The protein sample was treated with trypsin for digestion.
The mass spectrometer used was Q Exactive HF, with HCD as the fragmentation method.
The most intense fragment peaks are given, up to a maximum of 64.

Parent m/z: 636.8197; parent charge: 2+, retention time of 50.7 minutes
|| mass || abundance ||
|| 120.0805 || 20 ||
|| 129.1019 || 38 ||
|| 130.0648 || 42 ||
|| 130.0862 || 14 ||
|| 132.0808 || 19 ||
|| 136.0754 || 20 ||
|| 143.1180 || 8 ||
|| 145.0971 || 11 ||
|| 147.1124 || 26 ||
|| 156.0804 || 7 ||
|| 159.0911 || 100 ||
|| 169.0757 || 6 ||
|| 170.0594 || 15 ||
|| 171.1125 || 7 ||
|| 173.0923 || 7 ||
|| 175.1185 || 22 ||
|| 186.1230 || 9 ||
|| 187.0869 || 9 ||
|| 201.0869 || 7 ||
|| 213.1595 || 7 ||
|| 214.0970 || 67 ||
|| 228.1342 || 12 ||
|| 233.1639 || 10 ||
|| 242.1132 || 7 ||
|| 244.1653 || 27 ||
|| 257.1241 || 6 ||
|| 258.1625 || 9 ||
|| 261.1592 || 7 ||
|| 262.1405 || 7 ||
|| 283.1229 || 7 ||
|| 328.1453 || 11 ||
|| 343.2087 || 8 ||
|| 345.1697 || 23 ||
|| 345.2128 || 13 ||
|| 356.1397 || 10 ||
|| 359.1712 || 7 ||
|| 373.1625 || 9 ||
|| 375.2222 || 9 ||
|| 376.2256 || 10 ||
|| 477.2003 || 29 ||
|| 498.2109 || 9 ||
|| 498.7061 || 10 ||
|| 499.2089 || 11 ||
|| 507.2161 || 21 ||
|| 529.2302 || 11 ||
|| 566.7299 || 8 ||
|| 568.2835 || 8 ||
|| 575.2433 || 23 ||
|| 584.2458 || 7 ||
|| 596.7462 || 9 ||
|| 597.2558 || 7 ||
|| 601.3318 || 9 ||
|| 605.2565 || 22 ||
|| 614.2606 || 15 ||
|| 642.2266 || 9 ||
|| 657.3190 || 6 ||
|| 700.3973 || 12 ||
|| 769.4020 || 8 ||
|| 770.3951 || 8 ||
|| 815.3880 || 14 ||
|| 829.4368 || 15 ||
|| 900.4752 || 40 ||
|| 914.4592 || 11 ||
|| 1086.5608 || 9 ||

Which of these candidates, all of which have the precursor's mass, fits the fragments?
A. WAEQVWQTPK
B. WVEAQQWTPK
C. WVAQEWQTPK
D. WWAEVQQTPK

Answer: D
The number of matched b and y ions is 4 for A, 4 for B, 4 for C and 9 for D.

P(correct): 99%
Fragment ions: W immonium 159.0911; y8 900.4752; y1-H2O 129.1019; y2 244.1653; y1 147.1124; a2 345.1697; y7 829.4368; y1-NH3 130.0862; y3 345.2128; y6 700.3973; y5 601.3318; b2 373.1625; y9 1086.5608